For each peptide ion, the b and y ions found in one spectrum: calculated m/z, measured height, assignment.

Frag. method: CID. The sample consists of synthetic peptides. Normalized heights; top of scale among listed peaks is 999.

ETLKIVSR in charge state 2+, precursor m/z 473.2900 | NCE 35
```text
- 175.119[140] <y1>
- 231.098[60] <b2>
- 262.151[240] <y2>
- 293.184[50] <b5++>
- 301.703[140] <y5++>
- 344.182[70] <b3>
- 358.245[270] <y6++>
- 361.219[999] <y3>
- 386.234[10] <b7++>
- 408.769[450] <y7++>
- 474.303[20] <y4>
- 585.361[110] <b5>
- 602.398[589] <y5>
- 684.429[30] <b6>
- 715.482[260] <y6>
- 771.461[30] <b7>
- 816.530[20] <y7>
```

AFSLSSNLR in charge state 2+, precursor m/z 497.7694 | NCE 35
```text
- 175.119[10] <y1>
- 219.113[80] <b2>
- 288.203[30] <y2>
- 306.145[50] <b3>
- 388.717[30] <y7++>
- 402.246[50] <y3>
- 419.229[50] <b4>
- 462.251[20] <y8++>
- 489.278[999] <y4>
- 506.261[20] <b5>
- 576.310[210] <y5>
- 593.293[10] <b6>
- 689.394[70] <y6>
- 707.336[10] <b7>
- 776.426[310] <y7>
```

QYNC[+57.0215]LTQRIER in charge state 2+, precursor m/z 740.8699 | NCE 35
```text
- 351.206[91] <y5++>
- 406.172[182] <b3>
- 417.246[91] <y3>
- 458.272[182] <y7++>
- 538.287[272] <y8++>
- 566.203[182] <b4>
- 595.309[272] <y9++>
- 653.814[182] <b10++>
- 676.841[999] <y10++>
- 679.287[182] <b5>
- 701.405[636] <y5>
- 915.537[91] <y7>
- 1064.494[91] <b8>
- 1306.621[908] <b10>
```

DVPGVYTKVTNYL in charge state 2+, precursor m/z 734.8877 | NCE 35
```text
- 295.165[10] <y2>
- 409.208[10] <y3>
- 468.245[30] <b5>
- 510.256[10] <y4>
- 627.840[999] <y11++>
- 669.340[160] <b12++>
- 838.467[30] <y7>
- 959.520[30] <b9>
- 1001.530[100] <y8>
- 1060.567[40] <b10>
- 1174.610[30] <b11>
- 1254.673[10] <y11>
```

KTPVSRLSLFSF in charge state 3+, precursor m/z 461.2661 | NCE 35
```text
- 166.086[100] <y1>
- 253.118[130] <y2>
- 400.187[40] <y3>
- 435.264[20] <b8++>
- 491.806[120] <b9++>
- 565.340[350] <b10++>
- 600.303[110] <y5>
- 608.856[999] <b11++>
```

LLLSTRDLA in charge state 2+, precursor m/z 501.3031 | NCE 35
```text
- 203.139[20] <y2>
- 227.175[500] <b2>
- 318.166[10] <y3>
- 340.259[170] <b3>
- 388.219[170] <y7++>
- 400.237[90] <b7++>
- 427.292[100] <b4>
- 444.761[40] <y8++>
- 456.779[579] <b8++>
- 474.267[70] <y4>
- 575.315[120] <y5>
- 662.347[500] <y6>
- 684.440[40] <b6>
- 775.431[999] <y7>
- 799.467[150] <b7>
- 888.515[30] <y8>
- 912.551[30] <b8>
```

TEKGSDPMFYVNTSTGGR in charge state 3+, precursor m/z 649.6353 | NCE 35
```text
- 239.124[10] <y5++>
- 289.162[50] <y3>
- 358.167[20] <b7++>
- 359.193[20] <b3>
- 390.210[120] <y4>
- 396.204[20] <y8++>
- 416.214[10] <b4>
- 423.687[20] <b8++>
- 477.242[220] <y5>
- 497.221[190] <b9++>
- 503.246[30] <b5>
- 551.270[110] <y10++>
- 578.289[430] <y6>
- 616.790[100] <y11++>
- 618.273[220] <b6>
- 628.287[999] <b11++>
- 665.316[80] <y12++>
- 685.308[170] <b12++>
- 692.332[380] <y7>
- 715.326[30] <b7>
- 722.830[30] <y13++>
- 735.832[160] <b13++>
- 766.346[20] <y14++>
- 779.348[170] <b14++>
- 791.401[150] <y8>
- 794.857[70] <y15++>
- 829.872[110] <b15++>
- 846.366[120] <b8>
- 858.904[80] <y16++>
- 886.893[40] <b17++>
- 923.425[30] <y17++>
- 954.464[100] <y9>
- 993.435[130] <b9>
- 1101.532[30] <y10>
- 1156.498[80] <b10>
- 1255.566[20] <b11>
```

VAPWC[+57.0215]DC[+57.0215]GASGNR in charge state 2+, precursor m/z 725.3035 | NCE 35
```text
- 433.215[10] <y4>
- 640.251[999] <y11++>
- 675.769[30] <y12++>
- 836.332[20] <y8>
- 996.362[30] <y9>
- 1017.392[10] <b9>
- 1279.494[20] <y11>
```

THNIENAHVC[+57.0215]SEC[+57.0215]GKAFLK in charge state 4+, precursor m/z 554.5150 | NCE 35
```text
- 221.811[20] <y6+++>
- 239.114[160] <b2>
- 260.197[10] <y2>
- 332.213[10] <y6++>
- 353.157[40] <b3>
- 407.265[20] <y3>
- 412.228[90] <y7++>
- 421.856[10] <b11+++>
- 433.546[10] <y11+++>
- 459.215[90] <b8++>
- 464.870[10] <b12+++>
- 466.241[30] <b4>
- 476.750[20] <y8++>
- 478.302[70] <y4>
- 479.232[110] <y12+++>
- 502.911[40] <y13+++>
- 508.749[40] <b9++>
- 518.214[90] <b13+++>
- 520.266[50] <y9++>
- 537.221[80] <b14+++>
- 579.919[30] <b15+++>
- 583.940[90] <y15+++>
- 588.764[40] <b10++>
- 595.283[30] <b5>
- 600.281[150] <y10++>
- 603.598[30] <b16+++>
- 606.397[20] <y5>
- 621.634[260] <y16+++>
- 632.280[40] <b11++>
- 649.815[210] <y11++>
- 652.621[40] <b17+++>
- 659.649[999] <y17+++>
- 663.419[70] <y6>
- 690.316[160] <b18+++>
- 696.802[120] <b12++>
- 705.335[50] <y18+++>
- 709.326[50] <b6>
- 718.345[110] <y12++>
- 753.863[40] <y13++>
- 776.817[40] <b13++>
- 780.363[60] <b7>
- 805.328[40] <b14++>
- 810.885[100] <y14++>
- 823.449[30] <y7>
- 869.375[30] <b15++>
- 875.406[340] <y15++>
- 1039.524[10] <y9>
```

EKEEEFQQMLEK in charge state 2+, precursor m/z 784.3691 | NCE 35
```text
- 258.145[150] <b2>
- 276.155[140] <y2>
- 387.187[190] <b3>
- 388.702[50] <y6++>
- 389.239[230] <y3>
- 460.703[20] <b7++>
- 462.236[30] <y7++>
- 516.230[120] <b4>
- 520.280[380] <y4>
- 526.758[10] <y8++>
- 590.253[40] <b9++>
- 591.279[90] <y9++>
- 645.273[140] <b5>
- 646.795[60] <b10++>
- 648.339[400] <y5>
- 655.800[30] <y10++>
- 711.316[70] <b11++>
- 719.848[460] <y11++>
- 792.341[20] <b6>
- 920.400[110] <b7>
- 923.466[999] <y7>
- 1048.458[120] <b8>
- 1052.508[669] <y8>
- 1179.499[110] <b9>
- 1181.551[539] <y9>
- 1292.583[300] <b10>
- 1310.593[739] <y10>
- 1421.625[220] <b11>
```

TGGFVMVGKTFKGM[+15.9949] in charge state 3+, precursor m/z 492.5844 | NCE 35
```text
- 159.076[40] <b2>
- 216.098[20] <b3>
- 363.166[30] <b4>
- 392.705[20] <y7++>
- 439.234[70] <b9++>
- 442.239[50] <y8++>
- 462.235[20] <b5>
- 507.759[60] <y9++>
- 557.293[230] <y10++>
- 599.286[30] <y5>
- 627.339[40] <b12++>
- 630.828[210] <y11++>
- 655.850[10] <b13++>
- 659.338[999] <y12++>
- 687.849[589] <y13++>
- 784.402[20] <y7>
```

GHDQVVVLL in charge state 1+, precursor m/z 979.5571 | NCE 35
```text
- 438.173[20] <b4>
- 537.242[120] <b5>
- 636.310[240] <b6>
- 735.378[629] <b7>
- 848.462[999] <b8>
```

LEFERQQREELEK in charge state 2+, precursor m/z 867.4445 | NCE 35
```text
- 544.286[50] <b8++>
- 608.326[80] <y9++>
- 647.325[20] <y5>
- 673.328[110] <b10++>
- 675.346[20] <b5>
- 729.870[40] <b11++>
- 746.381[130] <y11++>
- 794.392[220] <b12++>
- 803.426[999] <y6>
- 931.484[20] <y7>
- 1059.543[10] <y8>
- 1087.564[10] <b8>
```